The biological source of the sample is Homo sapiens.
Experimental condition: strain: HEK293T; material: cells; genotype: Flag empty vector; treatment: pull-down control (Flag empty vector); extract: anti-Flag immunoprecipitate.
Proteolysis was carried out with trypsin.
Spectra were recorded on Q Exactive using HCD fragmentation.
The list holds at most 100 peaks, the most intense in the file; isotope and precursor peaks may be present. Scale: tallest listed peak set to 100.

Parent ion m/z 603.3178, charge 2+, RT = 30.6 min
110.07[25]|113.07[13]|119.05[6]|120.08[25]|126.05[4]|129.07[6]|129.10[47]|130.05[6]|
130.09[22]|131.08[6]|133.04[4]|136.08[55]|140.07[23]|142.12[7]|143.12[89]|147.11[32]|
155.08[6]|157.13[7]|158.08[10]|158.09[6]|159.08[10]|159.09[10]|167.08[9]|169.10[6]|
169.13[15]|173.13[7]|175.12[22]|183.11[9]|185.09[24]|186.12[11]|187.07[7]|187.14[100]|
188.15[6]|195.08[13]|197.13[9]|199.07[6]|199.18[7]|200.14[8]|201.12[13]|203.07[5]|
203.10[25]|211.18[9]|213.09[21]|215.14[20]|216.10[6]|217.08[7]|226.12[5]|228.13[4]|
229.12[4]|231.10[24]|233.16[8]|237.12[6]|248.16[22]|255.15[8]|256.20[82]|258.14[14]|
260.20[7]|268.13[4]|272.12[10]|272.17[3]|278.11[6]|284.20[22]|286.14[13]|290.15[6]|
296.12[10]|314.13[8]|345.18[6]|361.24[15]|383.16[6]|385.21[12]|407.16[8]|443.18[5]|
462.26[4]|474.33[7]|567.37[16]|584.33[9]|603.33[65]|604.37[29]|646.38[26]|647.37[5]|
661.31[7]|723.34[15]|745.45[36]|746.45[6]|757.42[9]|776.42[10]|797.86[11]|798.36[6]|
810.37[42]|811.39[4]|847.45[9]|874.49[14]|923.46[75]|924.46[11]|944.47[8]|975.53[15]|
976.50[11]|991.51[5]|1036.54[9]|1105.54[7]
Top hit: ETTEVD(cam)LLTK
How sure: 0.90
Modifications: carbamidomethylation on D6; Chemical formula: C51H88N12O21; Explained intensity: 21%; Bond coverage: 8 of 9; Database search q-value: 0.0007; From protein: ATP-binding cassette sub-family F member 2 (ABCF2, Q9UG63); Position in protein: 49-58; Neutral mass: 1204.621 Da; Order not fixed by the main ion series: E1-T2
Fragment annotation: y1-H2O = 129.10; y1-NH3 = 130.09; y1 = 147.11; a2 = 203.10; b2-H2O = 213.09; b2 = 231.10; y2 = 248.16; b3-H2O = 314.13; y3 = 361.24; b4-H2O = 443.18; y4 = 474.33; y5 = 646.38; y6 = 745.45; y6 isotope = 746.45; y7 = 874.49; y8 = 975.53